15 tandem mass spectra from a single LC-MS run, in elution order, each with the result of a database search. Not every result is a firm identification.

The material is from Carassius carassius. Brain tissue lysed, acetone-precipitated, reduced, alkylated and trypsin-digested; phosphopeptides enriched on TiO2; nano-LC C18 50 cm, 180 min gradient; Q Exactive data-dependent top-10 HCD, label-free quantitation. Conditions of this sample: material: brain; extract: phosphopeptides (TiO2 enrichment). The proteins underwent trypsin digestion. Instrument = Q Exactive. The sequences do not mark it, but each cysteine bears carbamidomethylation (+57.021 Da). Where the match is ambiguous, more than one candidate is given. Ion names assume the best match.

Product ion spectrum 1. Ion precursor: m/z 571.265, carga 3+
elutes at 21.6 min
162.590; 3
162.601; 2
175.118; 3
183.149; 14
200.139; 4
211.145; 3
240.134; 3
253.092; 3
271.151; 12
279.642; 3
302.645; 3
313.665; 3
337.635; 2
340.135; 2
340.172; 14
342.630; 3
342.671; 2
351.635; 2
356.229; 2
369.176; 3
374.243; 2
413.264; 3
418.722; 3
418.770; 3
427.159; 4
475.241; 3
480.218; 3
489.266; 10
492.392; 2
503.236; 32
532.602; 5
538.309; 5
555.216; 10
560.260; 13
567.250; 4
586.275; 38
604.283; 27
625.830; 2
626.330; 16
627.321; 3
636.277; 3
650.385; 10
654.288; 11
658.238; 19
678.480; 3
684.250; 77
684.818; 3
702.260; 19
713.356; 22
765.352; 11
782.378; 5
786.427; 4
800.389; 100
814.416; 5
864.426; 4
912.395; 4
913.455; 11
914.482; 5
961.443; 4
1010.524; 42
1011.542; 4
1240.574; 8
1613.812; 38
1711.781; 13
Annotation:
374.243 → y3 +QVK
489.266 → y4 +D
626.330 → y5 +H
313.665 → y5++
713.356 → y6 +S
800.389 → y7 +S
1010.524 → y9 +PL
271.151 → b2 +RN
702.260 → b5 +S[Phospho]YT
351.635 → b5++
912.395 → b7 +PL
356.229 → y3-H2O
782.378 → y7-H2O
340.172 → b3-H3PO4
503.236 → b4-H3PO4
604.283 → b5-H3PO4
684.250 → b5-H2O
302.645 → b5-H3PO4++
342.630 → b5-H2O++
814.416 → b7-H3PO4
1240.574 → b11-H3PO4
684.818 → b12-H3PO4++
1711.781 → prec
183.149 → internal PL-CO
211.145 → internal PL
253.092 → internal HD
427.159 → internal SSHD
480.218 → internal HDQV
Proposed sequence: RNS[Phospho]YTPLSSHDQVK
Confidence in the match: 98%
Other candidates: nothing close
Calculated mass: 1710.7727 Da; Bonds covered: 7 of 13; Residues the ladder does not order: R1-N2, S3-T5, P6-L7, Q12-K14

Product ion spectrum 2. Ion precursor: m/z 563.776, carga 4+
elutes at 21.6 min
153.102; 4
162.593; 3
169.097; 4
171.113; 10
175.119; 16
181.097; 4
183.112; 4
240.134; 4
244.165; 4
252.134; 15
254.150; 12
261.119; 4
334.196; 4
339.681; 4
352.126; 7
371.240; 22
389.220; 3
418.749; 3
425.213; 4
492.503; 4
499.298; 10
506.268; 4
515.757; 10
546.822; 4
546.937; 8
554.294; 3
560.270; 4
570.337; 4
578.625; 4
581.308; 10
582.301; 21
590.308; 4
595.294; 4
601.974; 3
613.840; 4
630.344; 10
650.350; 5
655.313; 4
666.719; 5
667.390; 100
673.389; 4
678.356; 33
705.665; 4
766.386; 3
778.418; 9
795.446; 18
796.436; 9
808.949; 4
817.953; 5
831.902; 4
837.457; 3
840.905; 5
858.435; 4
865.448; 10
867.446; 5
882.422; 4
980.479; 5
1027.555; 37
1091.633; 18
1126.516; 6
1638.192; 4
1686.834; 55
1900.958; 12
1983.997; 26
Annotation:
175.119 → y1 +R
371.240 → y3 +PV
499.298 → y4 +Q
570.337 → y5 +A
667.390 → y6 +P
334.196 → y6++
795.446 → y7 +Q
1091.633 → y10 +PAK
601.974 → y17+++
1900.958 → y18 +P
171.113 → b2 +AV
352.126 → b3 +T[Phospho]
778.418 → y7-NH3
817.953 → y16-H3PO4++
858.435 → y16-NH3++
1983.997 → y19-H3PO4
153.102 → b2-H2O
254.150 → b3-H3PO4
169.097 → internal PA
425.213 → internal QPAQ
Proposed sequence: AVT[Phospho]PASSAKTS[Phospho]PAKQPAQPVR
Confidence in the match: 55%
Other candidates: AVT[Phospho]PASS[Phospho]AKTSPAKQPAQPVR, 15%; AVT[Phospho]PAS[Phospho]SAKTSPAKQPAQPVR, 15%; AVT[Phospho]PASSAKT[Phospho]SPAKQPAQPVR, 10%
Same sequence; the site is what is uncertain.

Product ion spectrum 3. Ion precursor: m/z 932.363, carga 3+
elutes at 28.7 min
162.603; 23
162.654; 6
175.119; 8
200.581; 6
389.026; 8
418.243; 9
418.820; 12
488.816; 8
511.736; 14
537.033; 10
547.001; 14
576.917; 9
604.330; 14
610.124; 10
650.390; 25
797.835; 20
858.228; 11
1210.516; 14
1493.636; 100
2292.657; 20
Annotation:
175.119 → y1 +R
418.243 → y3 +KD
604.330 → y5 +SV
511.736 → y8++ +CEE
1210.516 → y10 +GM
1493.636 → y13 +PGE
797.835 → y14++ +T
Proposed sequence: SRS[Phospho]DTENSEDTPGEGMCEESVKDR
Confidence in the match: 25%
Other candidates: SRSDTENS[Phospho]EDTPGEGMCEESVKDR, 25%; S[Phospho]RSDTENSEDTPGEGMCEESVKDR, 15%; SRSDT[Phospho]ENSEDTPGEGMCEESVKDR, 15%
Same sequence; the site is what is uncertain.

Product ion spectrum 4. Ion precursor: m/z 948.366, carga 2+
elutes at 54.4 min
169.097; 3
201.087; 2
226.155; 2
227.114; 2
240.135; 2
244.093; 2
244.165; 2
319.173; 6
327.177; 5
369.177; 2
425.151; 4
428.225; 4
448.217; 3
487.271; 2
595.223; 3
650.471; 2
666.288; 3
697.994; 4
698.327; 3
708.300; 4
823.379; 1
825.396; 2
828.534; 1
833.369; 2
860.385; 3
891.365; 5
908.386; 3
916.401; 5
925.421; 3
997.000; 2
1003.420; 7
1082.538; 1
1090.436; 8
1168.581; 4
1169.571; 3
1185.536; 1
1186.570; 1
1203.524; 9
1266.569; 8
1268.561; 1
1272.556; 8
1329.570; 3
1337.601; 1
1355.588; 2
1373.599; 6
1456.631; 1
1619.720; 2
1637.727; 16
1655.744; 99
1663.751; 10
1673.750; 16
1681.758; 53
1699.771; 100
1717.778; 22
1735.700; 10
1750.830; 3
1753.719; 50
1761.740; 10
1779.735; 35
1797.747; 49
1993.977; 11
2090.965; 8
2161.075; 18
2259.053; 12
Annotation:
319.173 → y3 +GSR
448.217 → y4 +E
666.288 → y6 +SM
916.401 → y8 +SY
1003.420 → y9 +S
1090.436 → y10 +S
1203.524 → y11 +L
425.151 → b3 +SRT[Phospho]
1185.536 → y11-H2O
1272.556 → y12-H3PO4
1373.599 → y13-H3PO4
227.114 → b2-NH3
327.177 → b3-H3PO4
428.225 → b4-H3PO4
595.223 → b5-H3PO4
708.300 → b6-H3PO4
Proposed sequence: SRT[Phospho]TS[Phospho]LSSSYSMEGSR
Confidence in the match: 45%
Other candidates: S[Phospho]RTTS[Phospho]LSSSYSMEGSR, 40%
Same sequence; the site is what is uncertain.
Source protein: Protein NDRG2 (LOC113041674, A0A6P6J6Y2)

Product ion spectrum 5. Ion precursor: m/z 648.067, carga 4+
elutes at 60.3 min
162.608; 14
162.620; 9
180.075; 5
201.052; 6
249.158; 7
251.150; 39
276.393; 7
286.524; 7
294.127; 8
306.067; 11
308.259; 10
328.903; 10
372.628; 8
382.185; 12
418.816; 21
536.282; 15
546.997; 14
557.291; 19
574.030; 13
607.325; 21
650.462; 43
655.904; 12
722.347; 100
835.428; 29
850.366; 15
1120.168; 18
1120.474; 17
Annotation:
536.282 → y5
607.325 → y6 +A
722.347 → y7 +D
835.428 → y8 +I
251.150 → b2 +LH
382.185 → b3 +M
557.291 → b9-NH3++
Proposed sequence: LHMQLQNKHDSATSYIDAGNAFK
Confidence in the match: 90%
Other candidates: nothing close
Calculated mass: 2588.2442 Da; Bonds covered: 6 of 22; Residues the ladder does not order: L1-H2, Q4-Y15, G19-K23

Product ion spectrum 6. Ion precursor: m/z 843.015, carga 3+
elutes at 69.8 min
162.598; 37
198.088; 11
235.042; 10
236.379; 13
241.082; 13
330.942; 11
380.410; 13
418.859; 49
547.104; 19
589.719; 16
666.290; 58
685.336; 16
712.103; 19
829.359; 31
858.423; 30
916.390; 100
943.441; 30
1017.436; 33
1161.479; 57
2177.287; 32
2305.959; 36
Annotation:
666.290 → y5
829.359 → y6 +Y
916.390 → y7 +S
1017.436 → y8 +T
1161.479 → y10 +GS
943.441 → b8
Proposed sequence: KVAEQEEEQS[Phospho]QGSTSYSDWMK
Confidence in the match: 90%
Other candidates: nothing close
Calculated mass: 2526.0258 Da; Bonds covered: 6 of 20; Source protein: Microtubule-associated protein 1B-like isoform X1 (LOC113066880, A0A6P6ME03); Residues the ladder does not order: K1-E8, Q9-Q11, G12-S13, S17-K21

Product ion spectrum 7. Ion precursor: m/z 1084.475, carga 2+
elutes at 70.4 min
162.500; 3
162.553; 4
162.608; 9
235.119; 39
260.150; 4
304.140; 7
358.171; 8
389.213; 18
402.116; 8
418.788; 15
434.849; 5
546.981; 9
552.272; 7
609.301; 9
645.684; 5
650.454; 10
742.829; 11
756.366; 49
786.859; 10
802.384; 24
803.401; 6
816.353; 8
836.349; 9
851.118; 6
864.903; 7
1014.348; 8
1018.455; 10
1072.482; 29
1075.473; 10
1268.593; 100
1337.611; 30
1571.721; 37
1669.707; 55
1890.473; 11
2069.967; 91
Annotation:
389.213 → y4
552.272 → y5 +Y
609.301 → y6 +G
756.366 → y7 +F
1072.482 → y10 +SND
1268.593 → y12 +PV
1669.707 → y15 +PHS[Phospho]
1337.611 → y13-H3PO4
1571.721 → y15-H3PO4
802.384 → b9-H3PO4
1075.473 → prec-H2O++
235.119 → internal PH
402.116 → internal PHS[Phospho]
Proposed sequence: IGGDGVPHS[Phospho]PVSNDFGYGGQK
Confidence in the match: 90%
Other candidates: nothing close
Calculated mass: 2166.9372 Da; Bonds covered: 7 of 20; Source protein: Far upstream element-binding protein 1-like (LOC113046008, A0A6P6JSE1); Residues the ladder does not order: I1-V6, P7-S9, P10-V11, S12-D14, G18-K21

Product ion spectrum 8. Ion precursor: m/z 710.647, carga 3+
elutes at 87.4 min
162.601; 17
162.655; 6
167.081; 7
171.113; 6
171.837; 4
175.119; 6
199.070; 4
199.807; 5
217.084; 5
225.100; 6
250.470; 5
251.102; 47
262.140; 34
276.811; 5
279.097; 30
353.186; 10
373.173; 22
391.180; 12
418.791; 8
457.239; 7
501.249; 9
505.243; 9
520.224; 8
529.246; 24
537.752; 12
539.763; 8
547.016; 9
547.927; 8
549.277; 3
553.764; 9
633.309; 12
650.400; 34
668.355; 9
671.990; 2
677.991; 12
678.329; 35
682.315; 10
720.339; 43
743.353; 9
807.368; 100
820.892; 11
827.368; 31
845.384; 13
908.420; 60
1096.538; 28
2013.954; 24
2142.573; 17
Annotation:
262.140 → y2 +DK
391.180 → y3 +E
520.224 → y4 +E
633.309 → y5 +L
720.339 → y6 +S
807.368 → y7 +S
908.420 → y8 +T
279.097 → b2 +DY
529.246 → b4 +LH
845.384 → b8
373.173 → y3-H2O
537.752 → y10-H3PO4++
820.892 → y16-H3PO4++
827.368 → b8-H2O
251.102 → a2
501.249 → a4
677.991 → prec-H3PO4+++
225.100 → internal HS
Proposed sequence: DYLHSAGTIS[Phospho]PTSSLEEDK
Confidence in the match: 99%
Other candidates: nothing close
Calculated mass: 2128.9202 Da; Bonds covered: 10 of 18; Residues the ladder does not order: D1-Y2, L3-H4, S5-T8, I9-P11, D18-K19

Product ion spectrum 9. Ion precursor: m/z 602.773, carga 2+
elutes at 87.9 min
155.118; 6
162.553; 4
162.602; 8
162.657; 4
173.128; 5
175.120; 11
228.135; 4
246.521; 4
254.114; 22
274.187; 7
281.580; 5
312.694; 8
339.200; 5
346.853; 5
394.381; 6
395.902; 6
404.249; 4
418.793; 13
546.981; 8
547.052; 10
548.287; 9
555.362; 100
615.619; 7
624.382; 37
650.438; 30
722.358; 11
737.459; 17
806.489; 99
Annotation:
175.120 → y1 +R
274.187 → y2 +V
555.362 → y5 +PAL
722.358 → y6 +S[Phospho]
624.382 → y6-H3PO4
312.694 → y6-H3PO4++
737.459 → y7-H3PO4
Proposed sequence: T[Phospho]TSIS[Phospho]PALVR
Confidence in the match: 50%
Other candidates: TT[Phospho]SIS[Phospho]PALVR, 40%; TTS[Phospho]IS[Phospho]PALVR, 10%
Same sequence; the site is what is uncertain.

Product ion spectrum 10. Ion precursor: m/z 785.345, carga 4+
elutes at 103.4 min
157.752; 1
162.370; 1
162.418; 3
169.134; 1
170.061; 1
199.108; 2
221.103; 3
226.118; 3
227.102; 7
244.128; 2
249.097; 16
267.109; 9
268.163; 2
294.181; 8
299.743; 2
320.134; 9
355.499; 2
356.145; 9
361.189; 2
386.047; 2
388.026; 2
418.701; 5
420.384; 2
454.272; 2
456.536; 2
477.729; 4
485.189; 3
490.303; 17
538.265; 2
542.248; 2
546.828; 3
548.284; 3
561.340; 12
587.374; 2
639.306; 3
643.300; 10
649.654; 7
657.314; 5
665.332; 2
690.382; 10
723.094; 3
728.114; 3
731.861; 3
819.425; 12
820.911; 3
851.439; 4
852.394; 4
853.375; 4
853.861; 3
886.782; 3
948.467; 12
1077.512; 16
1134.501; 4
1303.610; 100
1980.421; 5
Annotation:
294.181 → y2 +FK
490.303 → y4 +PV
561.340 → y5 +A
690.382 → y6 +E
819.425 → y7 +E
948.467 → y8 +E
1077.512 → y9 +E
1303.610 → y11 +PE
267.109 → b2 +EH
226.118 → b4++ +AL
538.265 → b5 +S
643.300 → y11-H2O++
249.097 → b2-H2O
320.134 → b3-H2O
657.314 → b6-H2O
199.108 → internal PE-CO
227.102 → internal PE
244.128 → internal DK
356.145 → internal PEE
485.189 → internal PEEE
Proposed sequence: EHALSHIS[Phospho]DES[Phospho]LDKIPEEEEEAPVFK
Confidence in the match: 75%
Other candidates: EHALS[Phospho]HIS[Phospho]DESLDKIPEEEEEAPVFK, 5%; EHALS[Phospho]HISDES[Phospho]LDKIPEEEEEAPVFK, 5%
Same sequence; the site is what is uncertain.
Source protein: Phosphate transporter (LOC113096334, A0A6P6P942)

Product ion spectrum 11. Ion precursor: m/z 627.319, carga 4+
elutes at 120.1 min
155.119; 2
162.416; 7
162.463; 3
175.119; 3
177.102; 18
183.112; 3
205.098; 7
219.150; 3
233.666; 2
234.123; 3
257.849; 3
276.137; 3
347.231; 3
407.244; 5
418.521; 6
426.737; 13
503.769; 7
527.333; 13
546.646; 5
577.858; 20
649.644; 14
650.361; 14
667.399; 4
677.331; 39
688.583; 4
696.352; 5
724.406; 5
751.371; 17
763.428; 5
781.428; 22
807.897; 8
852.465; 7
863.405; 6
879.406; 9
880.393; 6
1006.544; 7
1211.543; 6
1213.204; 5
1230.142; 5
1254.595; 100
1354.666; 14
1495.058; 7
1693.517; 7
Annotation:
347.231 → y3 +SLK
696.352 → y6 +DSF
852.465 → y7 +R
426.737 → y7++
1254.595 → y11
677.331 → y12++ +V
807.897 → y14++ +NF
650.361 → b6
1006.544 → b9 +LEN
503.769 → b9++
863.405 → y15-H2O++
407.244 → internal LHGV
Proposed sequence: DKLHGVLENFVSEADRDSFSLK
Confidence in the match: 90%
Other candidates: nothing close
Calculated mass: 2505.2500 Da; Bonds covered: 8 of 21; Residues the ladder does not order: D1-V6, L7-E8, S12-D15, D17-F19, S20-K22

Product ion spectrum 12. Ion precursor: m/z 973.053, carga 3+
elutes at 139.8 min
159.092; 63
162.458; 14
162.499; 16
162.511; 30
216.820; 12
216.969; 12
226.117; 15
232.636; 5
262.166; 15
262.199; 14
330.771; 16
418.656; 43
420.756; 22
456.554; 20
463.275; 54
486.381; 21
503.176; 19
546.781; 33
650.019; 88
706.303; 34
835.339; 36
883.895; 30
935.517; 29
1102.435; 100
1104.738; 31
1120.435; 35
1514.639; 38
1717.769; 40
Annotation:
706.303 → y6
835.339 → y7 +E
1120.435 → y10-H3PO4
159.092 → Imm-W
Proposed sequence: DSWGSFVDKNVYDWS[Phospho]SEEEETDGR
Confidence in the match: 35%
Other candidates: DSWGSFVDKNVYDWSS[Phospho]EEEETDGR, 20%
Same sequence; the site is what is uncertain.

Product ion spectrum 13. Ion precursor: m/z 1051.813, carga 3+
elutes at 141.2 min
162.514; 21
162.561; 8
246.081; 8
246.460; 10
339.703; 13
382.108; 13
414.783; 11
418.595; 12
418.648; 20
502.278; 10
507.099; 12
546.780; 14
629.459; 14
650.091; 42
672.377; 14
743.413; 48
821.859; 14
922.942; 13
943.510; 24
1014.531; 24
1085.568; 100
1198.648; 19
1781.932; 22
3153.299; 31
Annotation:
502.278 → y4
672.377 → y6 +AV
743.413 → y7 +A
1014.531 → y10 +AAE
1085.568 → y11 +A
1198.648 → y12 +I
Proposed sequence: S[Phospho]QSKGS[Phospho]VTQAHLEEAGNAIAAAEAAVQQAR
Confidence in the match: 20%
Other candidates: S[Phospho]QS[Phospho]KGSVTQAHLEEAGNAIAAAEAAVQQAR, 15%; S[Phospho]QSKGSVT[Phospho]QAHLEEAGNAIAAAEAAVQQAR, 10%; SQS[Phospho]KGS[Phospho]VTQAHLEEAGNAIAAAEAAVQQAR, 5%
Same sequence; the site is what is uncertain.

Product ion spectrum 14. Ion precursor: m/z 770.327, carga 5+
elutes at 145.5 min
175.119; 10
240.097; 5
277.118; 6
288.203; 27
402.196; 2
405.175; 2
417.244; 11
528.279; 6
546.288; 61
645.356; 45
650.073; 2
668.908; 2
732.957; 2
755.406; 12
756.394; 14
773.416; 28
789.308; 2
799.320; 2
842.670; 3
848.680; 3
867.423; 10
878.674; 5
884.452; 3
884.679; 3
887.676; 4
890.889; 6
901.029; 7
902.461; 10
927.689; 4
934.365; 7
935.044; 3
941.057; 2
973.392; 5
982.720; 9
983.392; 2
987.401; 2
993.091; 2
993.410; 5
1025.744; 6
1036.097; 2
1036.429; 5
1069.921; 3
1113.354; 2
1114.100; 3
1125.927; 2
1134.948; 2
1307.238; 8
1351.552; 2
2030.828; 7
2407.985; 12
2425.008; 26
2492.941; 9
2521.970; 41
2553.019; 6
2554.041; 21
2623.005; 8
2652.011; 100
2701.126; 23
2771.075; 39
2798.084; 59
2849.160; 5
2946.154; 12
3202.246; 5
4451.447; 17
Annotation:
175.119 → y1 +R
288.203 → y2 +I
417.244 → y3 +E
546.288 → y4 +E
645.356 → y5 +V
773.416 → y6 +Q
902.461 → y7 +E
402.196 → b4
2652.011 → b22
884.679 → b22+++
2946.154 → b24 +FF
982.720 → b24+++
1025.744 → b25+++ +E
528.279 → y4-H2O
755.406 → y6-H2O
756.394 → y6-NH3
884.452 → y7-H2O
2425.008 → b21-H3PO4
2554.041 → b22-H3PO4
2701.126 → b23-H3PO4
277.118 → internal EF
405.175 → internal FEQ
Proposed sequence: SAKDS[Phospho]DDDEEVVHVDRDHFMDEFFEQVEEIR
Confidence in the match: 85%
Other candidates: nothing close
Calculated mass: 3846.5993 Da; Bonds covered: 9 of 30; Source protein: Syntaxin-1B (LOC113119657, A0A6P6RH79); Residues the ladder does not order: S1-D4, S5-E22

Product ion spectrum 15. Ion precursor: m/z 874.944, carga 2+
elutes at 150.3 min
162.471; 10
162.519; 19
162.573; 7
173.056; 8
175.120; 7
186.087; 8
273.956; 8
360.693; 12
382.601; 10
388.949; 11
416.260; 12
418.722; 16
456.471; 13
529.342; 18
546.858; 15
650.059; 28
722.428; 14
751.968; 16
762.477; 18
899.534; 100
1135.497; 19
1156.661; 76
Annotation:
175.120 → y1 +R
416.260 → y3 +LQ
529.342 → y4 +L
899.534 → y8
1156.661 → y11 +GSL
173.056 → b2 +DG
Proposed sequence: DGASDFGSLGELALLQR
Confidence in the match: 90%
Other candidates: nothing close
Calculated mass: 1747.8741 Da; Bonds covered: 6 of 16; Source protein: Rho guanine nucleotide exchange factor 2-like isoform X1 (LOC113062356, A0A6P6LTV2); Residues the ladder does not order: D1-G2, A3-F6, G7-L9, G10-A13, L15-Q16